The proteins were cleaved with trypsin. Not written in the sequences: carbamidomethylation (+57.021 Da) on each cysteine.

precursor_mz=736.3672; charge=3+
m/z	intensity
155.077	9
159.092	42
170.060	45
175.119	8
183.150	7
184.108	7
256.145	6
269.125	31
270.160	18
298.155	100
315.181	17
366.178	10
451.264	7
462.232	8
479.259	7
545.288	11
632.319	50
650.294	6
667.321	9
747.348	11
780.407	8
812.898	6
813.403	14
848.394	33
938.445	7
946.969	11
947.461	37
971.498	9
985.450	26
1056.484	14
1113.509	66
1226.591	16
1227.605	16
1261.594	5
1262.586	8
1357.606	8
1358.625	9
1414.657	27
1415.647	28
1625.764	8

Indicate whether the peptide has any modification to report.
No, none to report.

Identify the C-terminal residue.
The residue is arginine (R).

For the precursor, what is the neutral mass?
2206.080 Da, calculated as (m/z − 1.00728) × 3.

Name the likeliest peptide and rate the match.
WKPGNPIGMIGAHTDSPCLR
Confidence: 99%
Other contenders: n/a

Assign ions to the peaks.
175.119 y(1); 545.288 y(4); 632.319 y(5); 747.348 y(6); 848.394 y(7); 985.450 y(8); 1056.484 y(9); 1113.509 y(10); 1226.591 y(11); 1414.657 y(13); 812.898 y(15)++; 946.969 y(18)++; 315.181 b(2); 938.445 y(18)-NH3++; 298.155 b(2)-NH3; 269.125 PGN internal; 366.178 PGNP internal; 479.259 PGNPI internal; 159.092 imm. W; 1227.605 y(11) iso1